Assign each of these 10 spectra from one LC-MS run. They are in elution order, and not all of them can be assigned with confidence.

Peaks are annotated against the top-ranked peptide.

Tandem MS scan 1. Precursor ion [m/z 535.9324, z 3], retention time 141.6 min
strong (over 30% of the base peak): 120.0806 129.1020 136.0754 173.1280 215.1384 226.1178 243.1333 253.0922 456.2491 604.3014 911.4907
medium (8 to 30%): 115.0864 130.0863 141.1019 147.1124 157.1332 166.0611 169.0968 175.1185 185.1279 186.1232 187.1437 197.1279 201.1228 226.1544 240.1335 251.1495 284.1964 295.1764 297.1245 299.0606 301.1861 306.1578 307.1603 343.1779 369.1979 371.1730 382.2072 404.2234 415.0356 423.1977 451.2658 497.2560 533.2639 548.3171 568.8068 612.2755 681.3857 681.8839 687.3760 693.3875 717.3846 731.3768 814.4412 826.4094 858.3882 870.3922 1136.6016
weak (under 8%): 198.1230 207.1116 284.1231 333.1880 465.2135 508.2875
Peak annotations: 175.1185 (y1), 369.1979 (y3), 497.2560 (y4), 826.4094 (y7), 251.1495 (b2), 612.2755 (b5)
Shortlist:
1. LHSC(+58.01)LPADTLQGHR (90%)
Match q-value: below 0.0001
Observed mass: 1604.775 Da
Order not fixed by the main ion series: L1-H2, S3-L5, P6-A7, D8-L10, G12-H13
Probable second peptide in the scan: LEPKPQPPLAEAASR/3 at m/z 535.30, with 243.1333 (b2), 333.1880 (y3), 404.2234 (y4), 533.2639 (y5), 604.3014 (y6), 693.3875 (b6), 717.3846 (y7), 814.4412 (y8), 911.4907 (y9), 1136.6016 (y11)

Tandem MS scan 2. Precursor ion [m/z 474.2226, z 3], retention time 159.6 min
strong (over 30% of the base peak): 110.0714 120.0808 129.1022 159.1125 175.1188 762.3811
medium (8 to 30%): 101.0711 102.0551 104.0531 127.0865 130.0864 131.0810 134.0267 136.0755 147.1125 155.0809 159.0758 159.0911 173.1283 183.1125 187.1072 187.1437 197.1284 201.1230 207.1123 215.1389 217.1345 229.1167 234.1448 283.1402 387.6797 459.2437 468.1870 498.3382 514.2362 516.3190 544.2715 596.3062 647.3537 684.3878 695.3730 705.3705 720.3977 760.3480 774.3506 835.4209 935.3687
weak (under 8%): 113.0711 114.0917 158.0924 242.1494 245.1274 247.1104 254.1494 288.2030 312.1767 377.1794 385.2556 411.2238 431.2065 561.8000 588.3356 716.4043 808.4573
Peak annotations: 175.1188 (y1), 377.1794 (y3), 514.2362 (y4), 774.3506 (y6), 387.6797 (y6^2), 935.3687 (y7), 468.1870 (y7^2), 159.0758 (b2), 158.0924 (y1-NH3), 254.1494 (b3-H2O), 131.0810 (a2), 110.0714 (immonium H), 136.0755 (immonium Y)
Shortlist:
1. GTLTLC(+58.01)PYHSDR (99%)
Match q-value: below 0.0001
Observed mass: 1419.646 Da
Order not fixed by the main ion series: G1-T2, L3-L5, P7-Y8, S10-D11
Probable second peptide in the scan: DGKWQIVHFHR/3 at m/z 474.92, with 312.1767 (y2), 459.2437 (y3), 596.3062 (y4), 695.3730 (y5), 808.4573 (y6)

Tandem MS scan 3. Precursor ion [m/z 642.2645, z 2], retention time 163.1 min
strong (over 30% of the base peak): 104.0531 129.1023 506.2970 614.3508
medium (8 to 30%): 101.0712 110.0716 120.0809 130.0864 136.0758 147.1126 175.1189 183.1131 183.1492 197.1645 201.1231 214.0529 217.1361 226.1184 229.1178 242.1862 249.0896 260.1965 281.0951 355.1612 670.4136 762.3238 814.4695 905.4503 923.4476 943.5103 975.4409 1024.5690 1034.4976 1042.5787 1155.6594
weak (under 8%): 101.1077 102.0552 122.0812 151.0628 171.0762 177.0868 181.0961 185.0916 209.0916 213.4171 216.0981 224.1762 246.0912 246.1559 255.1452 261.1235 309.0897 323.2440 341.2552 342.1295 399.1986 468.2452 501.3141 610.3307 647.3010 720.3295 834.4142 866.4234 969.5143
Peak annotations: 175.1189 (y1), 647.3010 (y5), 762.3238 (y6), 975.4409 (y8), 309.0897 (b2), 281.0951 (a2), 102.0552 (immonium E), 120.0809 (immonium F)
Shortlist:
1. FC(+58.01)NVDDDELR (90%)
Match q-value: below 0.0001
Observed mass: 1282.514 Da
Order not fixed by the main ion series: F1-C2, N3-V4, D6-L9

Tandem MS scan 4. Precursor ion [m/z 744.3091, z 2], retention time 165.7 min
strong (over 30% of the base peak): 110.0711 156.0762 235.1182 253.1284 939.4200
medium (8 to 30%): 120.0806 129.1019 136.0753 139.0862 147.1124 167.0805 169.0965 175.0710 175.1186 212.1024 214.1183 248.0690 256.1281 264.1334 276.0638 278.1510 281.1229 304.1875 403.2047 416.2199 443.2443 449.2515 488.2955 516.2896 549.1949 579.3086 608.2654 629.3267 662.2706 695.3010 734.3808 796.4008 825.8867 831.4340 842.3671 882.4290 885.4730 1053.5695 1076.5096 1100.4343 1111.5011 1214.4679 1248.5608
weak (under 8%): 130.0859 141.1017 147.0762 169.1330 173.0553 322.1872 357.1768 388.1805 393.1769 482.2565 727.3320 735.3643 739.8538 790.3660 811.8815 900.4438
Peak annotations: 147.1124 (y1), 278.1510 (y2), 393.1769 (y3), 608.2654 (y5), 695.3010 (y6), 842.3671 (y7), 939.4200 (y8), 1100.4343 (y9), 1214.4679 (y10), 175.0710 (b2), 388.1805 (b4), 549.1949 (b5), 129.1019 (y1-H2O), 130.0859 (y1-NH3), 256.1281 (b3-H2O), 147.0762 (a2), 662.2706 (internal PFSSQD), 120.0806 (immonium F)
Shortlist:
1. SSVNC(+58.01)PFSSQDMK (99%)
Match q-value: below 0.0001
Observed mass: 1486.604 Da
Order not fixed by the main ion series: S9-Q10

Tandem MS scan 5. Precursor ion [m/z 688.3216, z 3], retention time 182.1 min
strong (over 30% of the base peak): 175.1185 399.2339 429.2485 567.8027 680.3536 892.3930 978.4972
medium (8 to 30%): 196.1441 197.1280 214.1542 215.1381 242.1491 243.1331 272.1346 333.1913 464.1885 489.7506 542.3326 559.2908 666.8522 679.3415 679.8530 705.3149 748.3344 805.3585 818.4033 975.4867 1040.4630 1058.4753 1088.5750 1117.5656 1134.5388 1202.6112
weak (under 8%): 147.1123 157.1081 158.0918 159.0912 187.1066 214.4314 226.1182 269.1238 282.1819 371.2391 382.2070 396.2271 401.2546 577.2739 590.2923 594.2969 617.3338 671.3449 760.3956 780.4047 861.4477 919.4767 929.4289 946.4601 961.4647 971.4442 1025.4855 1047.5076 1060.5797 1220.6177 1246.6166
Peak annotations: 175.1185 (y1), 464.1885 (y3), 577.2739 (y4), 748.3344 (y6), 805.3585 (y7), 892.3930 (y8), 971.4442 (b9), 1058.4753 (b10), 157.1081 (y1-H2O), 158.0918 (y1-NH3), 1040.4630 (b10-H2O)
Shortlist:
1. KPPEFEGGESLSGGNLC(+58.01)QR (90%)
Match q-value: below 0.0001
Protein match: Serine/threonine-protein kinase MARK1 (MARK1, F7HV61)
Taxon: Callithrix jacchus
Observed mass: 2061.943 Da
Order not fixed by the main ion series: K1-E9, G14-N15, C17-Q18

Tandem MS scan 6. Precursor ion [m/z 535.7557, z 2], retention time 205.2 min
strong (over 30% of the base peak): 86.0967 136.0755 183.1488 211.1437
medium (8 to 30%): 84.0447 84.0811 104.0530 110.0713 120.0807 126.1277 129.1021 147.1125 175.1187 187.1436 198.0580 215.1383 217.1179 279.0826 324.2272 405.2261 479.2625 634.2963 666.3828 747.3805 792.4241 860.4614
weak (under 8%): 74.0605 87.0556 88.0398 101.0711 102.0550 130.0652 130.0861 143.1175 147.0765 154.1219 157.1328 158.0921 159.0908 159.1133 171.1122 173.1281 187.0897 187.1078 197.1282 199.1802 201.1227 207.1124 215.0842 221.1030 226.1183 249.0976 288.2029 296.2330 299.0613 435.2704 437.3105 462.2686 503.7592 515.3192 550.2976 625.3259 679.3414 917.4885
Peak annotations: 175.1187 (y1), 288.2029 (y2), 435.2704 (y3), 550.2976 (y4), 679.3414 (y5), 792.4241 (y6), 279.0826 (b2), 158.0921 (y1-NH3), 215.0842 (b2-CH4SO), 84.0447 (immonium E-H2O), 86.0967 (immonium L/I), 88.0398 (immonium D), 102.0550 (immonium E), 104.0530 (immonium M), 120.0807 (immonium F)
Shortlist:
1. M(+15.99)MLEDFIR (75%)
2. MM(+15.99)LEDFIR (25%)
The peaks do not settle the modification site.
Observed mass: 1069.497 Da

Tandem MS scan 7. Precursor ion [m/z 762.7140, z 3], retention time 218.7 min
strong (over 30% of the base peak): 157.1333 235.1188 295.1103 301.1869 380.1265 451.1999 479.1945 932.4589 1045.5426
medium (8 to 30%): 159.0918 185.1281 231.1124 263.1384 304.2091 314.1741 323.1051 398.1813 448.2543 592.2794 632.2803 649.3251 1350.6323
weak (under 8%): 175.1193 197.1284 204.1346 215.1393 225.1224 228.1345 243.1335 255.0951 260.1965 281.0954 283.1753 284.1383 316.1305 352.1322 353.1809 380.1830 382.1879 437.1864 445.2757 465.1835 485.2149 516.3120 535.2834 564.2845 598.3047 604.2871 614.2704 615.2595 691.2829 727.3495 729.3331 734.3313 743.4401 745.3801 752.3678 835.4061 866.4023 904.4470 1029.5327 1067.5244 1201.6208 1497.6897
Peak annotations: 260.1965 (y2), 445.2757 (y4), 516.3120 (y5), 743.4401 (y7), 904.4470 (y8), 1067.5244 (y9), 1350.6323 (y12), 1497.6897 (y13), 866.4023 (y15^2), 185.1281 (b2), 314.1741 (b3), 157.1333 (a2)
Shortlist:
1. AIELQPHFPDAYC(+58.01)NLANALK (99%)
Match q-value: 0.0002
Observed mass: 2285.120 Da
Order not fixed by the main ion series: A1-I2, L4-Q5, P6-H7, P9-A11, N14-L15, N17-A18, L19-K20

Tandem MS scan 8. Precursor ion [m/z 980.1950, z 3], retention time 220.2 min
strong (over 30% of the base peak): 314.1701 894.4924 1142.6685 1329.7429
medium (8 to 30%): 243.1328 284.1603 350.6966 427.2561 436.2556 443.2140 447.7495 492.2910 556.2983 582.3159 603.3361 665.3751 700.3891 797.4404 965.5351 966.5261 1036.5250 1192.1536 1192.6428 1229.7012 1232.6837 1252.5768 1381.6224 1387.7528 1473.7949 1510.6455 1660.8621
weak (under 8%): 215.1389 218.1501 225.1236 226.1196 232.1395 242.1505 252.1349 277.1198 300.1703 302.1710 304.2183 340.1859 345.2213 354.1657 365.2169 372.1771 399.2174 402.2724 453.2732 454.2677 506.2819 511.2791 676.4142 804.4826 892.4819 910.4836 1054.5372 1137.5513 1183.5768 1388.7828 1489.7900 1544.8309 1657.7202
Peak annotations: 506.2819 (y4), 603.3361 (y5), 302.1710 (y5^2), 700.3891 (y6), 350.6966 (y6^2), 797.4404 (y7), 894.4924 (y8), 447.7495 (y8^2), 965.5351 (y9), 1232.6837 (y12), 1329.7429 (y13), 665.3751 (y13^2), 1473.7949 (y15), 1544.8309 (y16), 1192.1536 (y24^2), 314.1701 (b3), 427.2561 (b4), 556.2983 (b5), 892.4819 (y19-H2O^2), 215.1389 (internal LE-CO), 225.1236 (internal LE-H2O), 242.1505 (internal LAG), 243.1328 (internal LE), 252.1349 (internal PPG), 340.1859 (internal LEP), 354.1657 (internal ELE-H2O), 365.2169 (internal PPGL), 372.1771 (internal ELE), 436.2556 (internal PPGLA), 453.2732 (internal LEPL), 582.3159 (internal PLELE)
Shortlist:
1. ALELEPLELEGSLAGSPPGLAPPPPPPHR (90%)
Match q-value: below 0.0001
Protein match: Proline rich 7, synaptic (PRR7, F7H2Y9)
Taxon: Callithrix jacchus
Observed mass: 2937.563 Da
Order not fixed by the main ion series: A1-E3, P6-L13, G15-S16, P18-L20, P26-R29

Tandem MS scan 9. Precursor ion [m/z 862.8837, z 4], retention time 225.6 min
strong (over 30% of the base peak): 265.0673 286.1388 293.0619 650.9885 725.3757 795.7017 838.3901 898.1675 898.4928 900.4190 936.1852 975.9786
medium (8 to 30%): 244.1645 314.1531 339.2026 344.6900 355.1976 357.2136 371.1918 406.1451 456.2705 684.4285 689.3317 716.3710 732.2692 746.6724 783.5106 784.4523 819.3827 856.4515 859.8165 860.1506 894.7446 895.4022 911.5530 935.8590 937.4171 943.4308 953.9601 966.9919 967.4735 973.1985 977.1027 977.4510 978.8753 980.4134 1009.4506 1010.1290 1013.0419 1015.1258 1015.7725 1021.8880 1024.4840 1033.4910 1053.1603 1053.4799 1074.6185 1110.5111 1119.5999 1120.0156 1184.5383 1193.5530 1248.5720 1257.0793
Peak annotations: 344.6900 (y5^2), 725.3757 (y11^2), 975.9786 (y16^2), 650.9885 (y16^3), 1033.4910 (y17^2), 689.3317 (y17^3), 746.6724 (y19^3), 795.7017 (y20^3), 819.3827 (y21^3), 1257.0793 (y22^2), 838.3901 (y22^3), 900.4190 (y23^3), 943.4308 (y24^3), 977.1027 (y25^3), 1015.1258 (y26^3), 293.0619 (b2), 406.1451 (b3), 716.3710 (y11-H2O^2), 967.4735 (y16-NH3^2), 1024.4840 (y17-H2O^2), 1110.5111 (y19-H2O^2), 1184.5383 (y20-NH3^2), 1248.5720 (y22-NH3^2), 732.2692 (b6-H2O), 265.0673 (a2)
Shortlist:
1. MC(+58.01)INTEWGAFGDDGSLEDIRTEFDRELDR (45%)
2. MC(+58.01)INTEWGAFGDDGSLEDIRTEFDREIDR (45%)
I/L variants: identical fragment masses.
Observed mass: 3447.506 Da

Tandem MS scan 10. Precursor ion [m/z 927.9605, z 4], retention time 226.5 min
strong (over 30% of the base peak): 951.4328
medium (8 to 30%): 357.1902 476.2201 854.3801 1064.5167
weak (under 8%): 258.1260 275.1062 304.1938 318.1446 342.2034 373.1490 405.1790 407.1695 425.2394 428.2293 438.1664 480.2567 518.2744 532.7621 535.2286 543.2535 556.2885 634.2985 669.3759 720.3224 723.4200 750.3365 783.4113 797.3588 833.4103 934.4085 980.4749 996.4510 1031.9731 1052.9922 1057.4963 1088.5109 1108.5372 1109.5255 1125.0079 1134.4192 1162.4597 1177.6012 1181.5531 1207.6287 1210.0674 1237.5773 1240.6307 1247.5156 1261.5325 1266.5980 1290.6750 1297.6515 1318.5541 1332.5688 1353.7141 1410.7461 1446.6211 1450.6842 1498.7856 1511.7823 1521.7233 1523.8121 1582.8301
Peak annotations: 407.1695 (y3), 535.2286 (y4), 634.2985 (y5), 797.3588 (y6), 854.3801 (y7), 951.4328 (y8), 476.2201 (y8^2), 1064.5167 (y9), 532.7621 (y9^2), 1177.6012 (y10), 1290.6750 (y11), 357.1902 (b3), 428.2293 (b4), 543.2535 (b5), 1210.0674 (b21^2), 1266.5980 (b22^2), 934.4085 (y8-NH3), 318.1446 (internal VM(+15.99)A), 342.2034 (internal DIL), 373.1490 (internal WAD), 425.2394 (internal PLVD)
Shortlist:
1. GLWADC(+58.01)VM(+15.99)ATGLYHC(+58.01)KPLVDILILPGYVQAC(+58.01)R (90%)
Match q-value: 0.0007
Observed mass: 3707.813 Da
Order not fixed by the main ion series: G1-W3, C6-I21, A30-R32
Probable second peptide in the scan: AIHYALNC(+58.01)C(+58.01)GVAGGVEQFISDIC(+58.01)PK/3 at m/z 928.09, with 405.1790 (y3), 556.2885 (b5), 720.3224 (y6), 783.4113 (b7), 833.4103 (y7), 980.4749 (y8), 1108.5372 (y9), 1162.4597 (b10), 1237.5773 (y10), 1261.5325 (b11), 1332.5688 (b12), 1450.6842 (y13), 1521.7233 (y14)

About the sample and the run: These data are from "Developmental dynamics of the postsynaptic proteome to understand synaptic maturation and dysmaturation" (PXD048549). The study's record names Callithrix jacchus and Mus musculus. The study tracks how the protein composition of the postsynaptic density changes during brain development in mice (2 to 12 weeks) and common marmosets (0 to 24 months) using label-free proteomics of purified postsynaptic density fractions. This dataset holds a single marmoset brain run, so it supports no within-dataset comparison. The sample: health: normal; time: adult; extract: postsynaptic density fraction. The digestion used trypsin. The spectra come from Q Exactive HF-X, and fragmentation was by HCD.